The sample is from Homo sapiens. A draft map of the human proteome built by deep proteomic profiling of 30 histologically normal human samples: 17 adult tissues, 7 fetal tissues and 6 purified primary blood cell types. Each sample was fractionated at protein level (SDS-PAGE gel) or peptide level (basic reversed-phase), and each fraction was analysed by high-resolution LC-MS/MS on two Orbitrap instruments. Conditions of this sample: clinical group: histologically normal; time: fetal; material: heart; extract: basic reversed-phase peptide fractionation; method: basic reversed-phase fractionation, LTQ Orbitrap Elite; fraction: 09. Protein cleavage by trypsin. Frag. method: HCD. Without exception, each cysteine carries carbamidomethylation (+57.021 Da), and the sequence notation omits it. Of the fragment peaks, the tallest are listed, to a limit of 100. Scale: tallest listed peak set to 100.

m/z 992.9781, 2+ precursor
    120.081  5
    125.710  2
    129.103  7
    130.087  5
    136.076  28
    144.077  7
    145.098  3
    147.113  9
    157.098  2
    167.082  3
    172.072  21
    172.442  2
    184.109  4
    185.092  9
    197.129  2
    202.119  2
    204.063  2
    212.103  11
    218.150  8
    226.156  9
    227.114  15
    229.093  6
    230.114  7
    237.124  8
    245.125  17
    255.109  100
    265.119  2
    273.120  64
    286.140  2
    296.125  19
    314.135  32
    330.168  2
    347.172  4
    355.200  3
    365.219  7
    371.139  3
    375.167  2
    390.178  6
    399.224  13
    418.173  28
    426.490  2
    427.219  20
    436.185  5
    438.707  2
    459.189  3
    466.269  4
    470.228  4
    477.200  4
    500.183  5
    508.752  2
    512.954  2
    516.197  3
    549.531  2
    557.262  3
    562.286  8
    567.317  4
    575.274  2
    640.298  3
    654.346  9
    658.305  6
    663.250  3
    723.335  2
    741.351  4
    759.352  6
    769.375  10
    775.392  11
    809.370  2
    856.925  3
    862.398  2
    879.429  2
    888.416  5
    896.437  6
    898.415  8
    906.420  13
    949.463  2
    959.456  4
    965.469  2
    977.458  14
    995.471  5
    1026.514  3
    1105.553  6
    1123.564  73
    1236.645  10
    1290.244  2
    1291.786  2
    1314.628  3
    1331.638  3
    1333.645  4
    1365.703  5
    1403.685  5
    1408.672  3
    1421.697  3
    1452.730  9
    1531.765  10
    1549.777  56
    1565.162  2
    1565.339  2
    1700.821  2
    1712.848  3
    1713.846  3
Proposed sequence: [+43.0058]-GATYPSEIPKEDSTTFAK
Match confidence: very strong
Alternatives: n/a
Modifications: carbamylation on the N-terminus
Elemental formula: C87H133N21O32
Calculated monoisotopic mass: 1983.9426 Da
Mass error: -0.5 ppm
Protein match: LIM domain only protein 7 (LMO7, Q8WWI1)
Residues: 835-852
Species: Homo sapiens
Order not fixed by the main ion series: G1-A2
Identified fragments: 120.081 immonium F; 129.103 y1-H2O; 130.087 y1-NH3; 136.076 immonium Y; 144.077 a2; 147.113 y1; 157.098 internal-PS-CO; 167.082 internal-PS-H2O; 172.072 b2; 185.092 internal-PS; 218.150 y2; 226.156 internal-PK; 237.124 internal-TY-CO; 245.125 a3; 255.109 b3-H2O; 265.119 internal-TY; 273.120 b3; 296.125 internal-PSE-H2O; 314.135 internal-PSE; 330.168 internal-SEI; 355.200 internal-PKE; 365.219 y3; 418.173 b4-H2O; 427.219 internal-PSEI; 436.185 b4; 466.269 y4; 470.228 internal-PKED; 477.200 internal-YPSE; 557.262 internal-PKEDS; 562.286 y10++; 567.317 y5; 654.346 y6; 658.305 internal-PKEDST; 769.375 y7; 775.392 y14++; 856.925 y15++; 862.398 b8; 898.415 y8; 959.456 b9; 1026.514 y9; 1105.553 y10-H2O; 1123.564 y10; 1236.645 y11; 1365.703 y12; 1452.730 y13; 1531.765 y14-H2O; 1549.777 y14; 1712.848 y15; 1713.846 y15 iso1